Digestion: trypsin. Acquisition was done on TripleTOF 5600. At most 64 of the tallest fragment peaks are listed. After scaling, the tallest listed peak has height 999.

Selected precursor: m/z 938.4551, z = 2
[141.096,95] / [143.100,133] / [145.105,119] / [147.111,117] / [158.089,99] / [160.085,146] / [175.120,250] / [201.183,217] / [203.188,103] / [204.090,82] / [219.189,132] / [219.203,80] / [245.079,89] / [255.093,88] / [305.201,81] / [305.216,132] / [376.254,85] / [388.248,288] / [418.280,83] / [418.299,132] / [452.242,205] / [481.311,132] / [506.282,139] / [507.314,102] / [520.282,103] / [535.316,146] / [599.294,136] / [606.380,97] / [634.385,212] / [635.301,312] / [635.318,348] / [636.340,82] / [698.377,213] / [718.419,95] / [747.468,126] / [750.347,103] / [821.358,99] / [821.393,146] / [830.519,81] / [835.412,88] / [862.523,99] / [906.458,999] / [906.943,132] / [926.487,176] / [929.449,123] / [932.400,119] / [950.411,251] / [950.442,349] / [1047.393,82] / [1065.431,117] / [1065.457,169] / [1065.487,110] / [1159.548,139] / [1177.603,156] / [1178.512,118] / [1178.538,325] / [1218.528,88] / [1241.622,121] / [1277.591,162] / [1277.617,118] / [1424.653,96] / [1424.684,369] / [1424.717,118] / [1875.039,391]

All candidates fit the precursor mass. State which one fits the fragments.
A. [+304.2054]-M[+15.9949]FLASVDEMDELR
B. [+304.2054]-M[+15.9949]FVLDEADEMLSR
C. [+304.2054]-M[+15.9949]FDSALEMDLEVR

Selected: B, [+304.2054]-M[+15.9949]FVLDEADEMLSR. How many b and y ions match? 4 for A, 14 for B and 4 for C.

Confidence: 99%
Matched peaks: 1424.684 is y12 | 635.318 is y5 | 1178.538 is y10 | 950.411 is y8 | 175.120 is y1 | 698.377 is b3 | 634.385 is b3-CH4SO | 452.242 is b1 | 926.487 is b5 | 1065.457 is y9 | 1177.603 is b8-CH4SO | 535.316 is b2-CH4SO | 821.393 is y7 | 506.282 is y4 | 305.216 is whole tag | 929.449 is precursor-H2O^2+ | 1241.622 is b8 | 932.400 is y8-H2O | 1277.617 is y11 | 750.347 is y6